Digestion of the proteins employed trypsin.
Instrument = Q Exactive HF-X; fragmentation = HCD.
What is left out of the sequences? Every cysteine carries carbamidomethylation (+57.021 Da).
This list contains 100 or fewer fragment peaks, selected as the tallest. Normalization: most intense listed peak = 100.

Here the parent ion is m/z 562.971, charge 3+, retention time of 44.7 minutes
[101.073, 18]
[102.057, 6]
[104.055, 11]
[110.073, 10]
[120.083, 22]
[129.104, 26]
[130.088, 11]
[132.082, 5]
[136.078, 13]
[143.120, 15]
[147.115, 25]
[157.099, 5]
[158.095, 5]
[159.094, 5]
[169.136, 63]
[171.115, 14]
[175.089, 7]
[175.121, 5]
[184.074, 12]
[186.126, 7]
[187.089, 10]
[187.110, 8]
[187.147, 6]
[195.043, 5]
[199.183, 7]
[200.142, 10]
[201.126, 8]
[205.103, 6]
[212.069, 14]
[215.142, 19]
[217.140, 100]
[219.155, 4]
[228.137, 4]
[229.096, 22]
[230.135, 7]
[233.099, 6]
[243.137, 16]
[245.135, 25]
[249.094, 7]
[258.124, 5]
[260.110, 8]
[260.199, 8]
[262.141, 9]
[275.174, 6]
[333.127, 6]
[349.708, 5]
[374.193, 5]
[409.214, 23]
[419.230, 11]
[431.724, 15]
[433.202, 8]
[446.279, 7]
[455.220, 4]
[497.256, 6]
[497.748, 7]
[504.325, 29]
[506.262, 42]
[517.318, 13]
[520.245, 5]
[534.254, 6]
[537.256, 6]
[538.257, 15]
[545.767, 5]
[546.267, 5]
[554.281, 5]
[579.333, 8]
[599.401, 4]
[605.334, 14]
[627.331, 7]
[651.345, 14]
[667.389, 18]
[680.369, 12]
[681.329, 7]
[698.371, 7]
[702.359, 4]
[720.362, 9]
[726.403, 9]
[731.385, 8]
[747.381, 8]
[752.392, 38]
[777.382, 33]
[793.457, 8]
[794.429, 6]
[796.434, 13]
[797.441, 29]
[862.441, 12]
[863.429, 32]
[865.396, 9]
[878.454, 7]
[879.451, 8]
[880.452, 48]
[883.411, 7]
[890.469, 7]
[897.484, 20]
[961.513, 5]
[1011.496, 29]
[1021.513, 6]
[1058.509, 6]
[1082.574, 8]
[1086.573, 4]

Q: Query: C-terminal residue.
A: K = lysine.

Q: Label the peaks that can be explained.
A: imm(Q) 101.07, imm(H) 110.07, imm(F) 120.08, y1-H2O 129.10, y1-NH3 130.09, a2 143.12, y1 147.12, b2 171.12, y2 275.17, y4 419.23, y5 506.26, b6 579.33, y6 605.33, y14 2+ 702.36, y7 720.36, b7 726.40, y8 777.38, b8 797.44, y9 890.47, y10 961.51, b11 1082.57

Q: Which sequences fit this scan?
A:
- VAISHAFALGDVSGSQK [very high]
Further peaks fit a co-eluting peptide: IMQTLEFDK, charge 2, m/z 562.79; its peaks: b2 245.14, y2 262.14, y3 409.21, y4 538.26, y5 651.35, y6 752.39, y7 880.45, y8 1011.50